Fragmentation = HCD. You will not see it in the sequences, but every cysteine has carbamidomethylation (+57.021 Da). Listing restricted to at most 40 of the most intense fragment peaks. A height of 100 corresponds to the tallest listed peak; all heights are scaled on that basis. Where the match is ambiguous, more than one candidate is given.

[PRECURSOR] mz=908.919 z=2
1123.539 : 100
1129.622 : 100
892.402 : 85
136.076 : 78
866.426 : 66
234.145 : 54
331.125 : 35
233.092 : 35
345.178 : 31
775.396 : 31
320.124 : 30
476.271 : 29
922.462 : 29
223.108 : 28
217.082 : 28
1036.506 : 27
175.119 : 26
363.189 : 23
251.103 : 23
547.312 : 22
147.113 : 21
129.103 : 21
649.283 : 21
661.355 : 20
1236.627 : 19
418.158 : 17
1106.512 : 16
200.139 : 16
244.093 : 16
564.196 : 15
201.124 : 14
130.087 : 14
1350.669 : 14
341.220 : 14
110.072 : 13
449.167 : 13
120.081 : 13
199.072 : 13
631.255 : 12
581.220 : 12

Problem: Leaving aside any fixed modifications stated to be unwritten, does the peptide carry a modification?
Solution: No, none.

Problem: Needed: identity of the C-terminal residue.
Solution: K, that is, lysine.

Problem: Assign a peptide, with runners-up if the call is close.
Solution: YSSENISNFNNALESK (near certain)

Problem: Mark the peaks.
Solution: Imm-F = 120.081 | y1-H2O = 129.103 | y1-NH3 = 130.087 | Imm-Y = 136.076 | y1 = 147.113 | internal SE-H2O = 199.072 | internal IS = 201.124 | internal SE = 217.082 | a2 = 223.108 | b2-H2O = 233.092 | y2 = 234.145 | internal EN = 244.093 | b2 = 251.103 | b3-H2O = 320.124 | internal SEN = 331.125 | y3-H2O = 345.178 | y3 = 363.189 | internal SSEN = 418.158 | b4-H2O = 449.167 | y4 = 476.271 | y5 = 547.312 | b5-NH3 = 564.196 | b5 = 581.220 | y6 = 661.355 | y7 = 775.396 | y8 = 922.462 | y9 = 1036.506 | y10-NH3 = 1106.512 | y10 = 1123.539 | y11 = 1236.627 | y12 = 1350.669

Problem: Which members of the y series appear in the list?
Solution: y1, y2, y3, y4, y5, y6, y7, y8, y9, y10, y11 and y12.